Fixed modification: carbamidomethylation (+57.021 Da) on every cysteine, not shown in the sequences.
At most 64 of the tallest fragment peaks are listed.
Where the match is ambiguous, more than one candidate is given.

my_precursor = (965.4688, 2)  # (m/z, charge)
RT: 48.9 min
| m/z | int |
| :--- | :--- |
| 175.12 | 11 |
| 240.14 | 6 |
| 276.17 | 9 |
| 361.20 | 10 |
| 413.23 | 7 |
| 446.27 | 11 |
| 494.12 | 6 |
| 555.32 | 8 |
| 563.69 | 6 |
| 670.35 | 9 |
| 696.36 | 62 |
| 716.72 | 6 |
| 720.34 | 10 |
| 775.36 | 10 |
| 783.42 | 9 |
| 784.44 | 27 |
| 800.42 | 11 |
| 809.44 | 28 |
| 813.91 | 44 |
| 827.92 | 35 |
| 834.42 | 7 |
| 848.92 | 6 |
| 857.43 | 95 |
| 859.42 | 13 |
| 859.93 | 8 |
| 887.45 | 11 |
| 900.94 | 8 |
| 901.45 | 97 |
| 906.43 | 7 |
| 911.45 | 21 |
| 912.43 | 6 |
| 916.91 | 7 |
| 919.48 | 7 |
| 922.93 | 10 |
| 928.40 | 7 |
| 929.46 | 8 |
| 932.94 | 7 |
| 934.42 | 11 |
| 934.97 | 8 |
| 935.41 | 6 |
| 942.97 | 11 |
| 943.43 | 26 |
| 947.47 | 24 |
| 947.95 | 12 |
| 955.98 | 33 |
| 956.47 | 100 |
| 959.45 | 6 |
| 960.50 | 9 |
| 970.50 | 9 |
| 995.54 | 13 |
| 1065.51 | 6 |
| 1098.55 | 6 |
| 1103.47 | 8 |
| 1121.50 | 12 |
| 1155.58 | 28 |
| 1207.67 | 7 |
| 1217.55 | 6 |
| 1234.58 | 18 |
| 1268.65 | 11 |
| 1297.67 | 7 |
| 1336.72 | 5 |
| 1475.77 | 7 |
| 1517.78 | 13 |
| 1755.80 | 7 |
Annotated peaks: 175.12 = y1 +R, 361.20 = y2 +W, 696.36 = y5 +PTH, 809.44 = y6 +L, 995.54 = y8 +SV, 1155.58 = y9 +C, 1268.65 = y10 +L, 813.91 = y13++ +PNF, 857.43 = y14++ +S, 775.36 = b7, 1121.50 = b10 +CSV, 1234.58 = b11 +L, 1755.80 = b15, 848.92 = y14-NH3++, 906.43 = y15-NH3++, 1103.47 = b10-H2O, 1217.55 = b11-NH3, 956.47 = p-H2O++
Peptide call: TDSPNFLCSVLPTHWR [secure, 99%]
Elemental formula: C86H128N24O25S
Calculated monoisotopic mass: 1928.9203 Da
Cleavages seen: 9 of 15
Observed mass: 1928.923 Da

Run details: Experimental condition: run type: standard. Fragmentation = HCD. The peptides are synthetic standards.